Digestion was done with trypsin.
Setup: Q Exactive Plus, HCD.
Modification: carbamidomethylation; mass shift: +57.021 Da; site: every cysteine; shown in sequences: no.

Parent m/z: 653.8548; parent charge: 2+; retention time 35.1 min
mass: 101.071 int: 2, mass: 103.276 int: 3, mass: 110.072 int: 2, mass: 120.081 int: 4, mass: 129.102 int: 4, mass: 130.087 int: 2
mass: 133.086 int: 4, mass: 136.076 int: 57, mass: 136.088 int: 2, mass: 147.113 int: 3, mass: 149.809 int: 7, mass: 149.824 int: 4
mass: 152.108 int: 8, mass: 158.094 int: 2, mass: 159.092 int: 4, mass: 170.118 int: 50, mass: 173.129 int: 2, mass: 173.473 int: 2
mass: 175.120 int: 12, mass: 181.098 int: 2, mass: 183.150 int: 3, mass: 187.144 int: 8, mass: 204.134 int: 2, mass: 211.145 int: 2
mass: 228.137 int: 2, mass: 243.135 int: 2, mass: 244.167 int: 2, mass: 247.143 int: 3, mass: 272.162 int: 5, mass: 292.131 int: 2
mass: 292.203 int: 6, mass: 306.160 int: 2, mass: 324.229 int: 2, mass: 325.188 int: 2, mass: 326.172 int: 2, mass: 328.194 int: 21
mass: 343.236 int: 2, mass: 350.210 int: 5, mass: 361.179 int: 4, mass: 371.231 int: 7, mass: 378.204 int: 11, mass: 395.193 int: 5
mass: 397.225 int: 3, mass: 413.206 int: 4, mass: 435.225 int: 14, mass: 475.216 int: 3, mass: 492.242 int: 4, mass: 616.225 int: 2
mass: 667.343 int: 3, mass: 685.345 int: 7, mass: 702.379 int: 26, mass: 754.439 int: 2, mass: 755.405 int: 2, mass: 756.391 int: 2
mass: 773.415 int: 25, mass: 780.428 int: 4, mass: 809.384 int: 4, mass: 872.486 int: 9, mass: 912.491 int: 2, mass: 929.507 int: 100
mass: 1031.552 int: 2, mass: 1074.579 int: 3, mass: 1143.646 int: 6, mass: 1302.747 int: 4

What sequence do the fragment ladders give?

The precursor ion (m/z 653.8548, charge 2+) has a neutral mass of 1305.695 Da.

y fragments, read from the C-terminus, starting with one water and one proton (19.018):
y1 175.120: +156.102 = R
y2 306.160: +131.040 = M
y3 492.242: +186.082 = W
y(n) 773.415: +281.173 = a gap of unknown composition
y(n) 872.486: +99.071 = V
y(n) 929.507: +57.021 = G
y(n) 1143.646: +214.139 = a gap, perhaps L/I + T
Subtracting the last y ion from MH+: 163.06 = Y

The b-ion series, read from the N-terminus, with a start of 1.007 (one proton):
b(n) 378.204: +377.197 = a gap of unknown composition
b(n) 435.225: +57.021 = G
b(n) 702.379: +267.154 = a gap of unknown composition

Joining the ladders at b 702.379 and y 773.415: 168.08 = a gap, perhaps A + P
Joining the ladders at b 702.379 and y 492.242: 113.09 = L/I

That gives Y[214.139 Da]GV[168.08 Da]LWMR; these steps do not settle the rest. Each L may be isoleucine.

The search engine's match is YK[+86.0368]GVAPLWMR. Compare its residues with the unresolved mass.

214.139 = K[+86.0368] (calculated 214.132)
168.08 = AP (calculated 168.090)
The peptide's calculated mass is 1305.690 Da.

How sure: 90%
Peak annotations:
929.51: y8
136.08: immonium Y
702.38: b6
773.42: y6
435.23: b3
175.12: y1
378.20: b2
872.49: y7
371.23: internal-K[+86.0368]GV
1143.65: y9
350.21: a2
272.16: internal-K[+86.0368]G
361.18: b2-NH3
492.24: y3
159.09: immonium W
183.15: internal-PL-CO
397.23: internal-PLW
475.22: y3-NH3
306.16: y2
244.17: internal-K[+86.0368]G-CO
325.19: internal-GVAP
756.39: y6-NH3
211.15: internal-PL
158.09: y1-NH3
228.14: internal-GVA